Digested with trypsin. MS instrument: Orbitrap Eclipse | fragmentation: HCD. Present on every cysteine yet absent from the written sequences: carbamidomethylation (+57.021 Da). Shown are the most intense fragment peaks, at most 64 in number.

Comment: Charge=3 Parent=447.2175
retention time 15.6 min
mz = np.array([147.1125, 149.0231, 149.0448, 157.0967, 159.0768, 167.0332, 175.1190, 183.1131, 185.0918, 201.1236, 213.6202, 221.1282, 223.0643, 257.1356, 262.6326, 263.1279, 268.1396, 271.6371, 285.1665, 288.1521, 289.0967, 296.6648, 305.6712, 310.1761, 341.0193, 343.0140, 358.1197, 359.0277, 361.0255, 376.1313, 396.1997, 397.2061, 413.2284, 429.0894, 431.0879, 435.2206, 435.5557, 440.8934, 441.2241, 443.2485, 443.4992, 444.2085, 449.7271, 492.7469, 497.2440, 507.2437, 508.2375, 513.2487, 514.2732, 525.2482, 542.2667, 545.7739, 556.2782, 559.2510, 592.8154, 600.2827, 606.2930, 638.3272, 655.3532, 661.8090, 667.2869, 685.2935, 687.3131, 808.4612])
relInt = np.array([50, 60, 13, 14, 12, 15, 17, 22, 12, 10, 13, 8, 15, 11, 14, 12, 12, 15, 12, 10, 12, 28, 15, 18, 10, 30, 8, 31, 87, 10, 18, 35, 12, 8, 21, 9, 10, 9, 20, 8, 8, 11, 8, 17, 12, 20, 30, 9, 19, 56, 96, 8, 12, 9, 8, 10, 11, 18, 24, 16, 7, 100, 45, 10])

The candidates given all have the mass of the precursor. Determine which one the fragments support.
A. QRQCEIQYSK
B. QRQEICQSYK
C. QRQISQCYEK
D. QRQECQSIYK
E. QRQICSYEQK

B, i.e. QRQEICQSYK.

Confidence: 99%
Peaks accounted for: 147.1125 = y1, 262.6326 = b4-18^2, 263.1279 = b4-17^2, 268.1396 = b2-17, 271.6371 = b4^2, 285.1665 = b2, 289.0967 = int CQ, 310.1761 = y2, 396.1997 = b3-17, 397.2061 = y3, 413.2284 = b3, 508.2375 = y4-17, 514.2732 = a4, 542.2667 = b4, 606.2930 = y9^2, 638.3272 = b5-17, 655.3532 = b5, 667.2869 = y5-18, 685.2935 = y5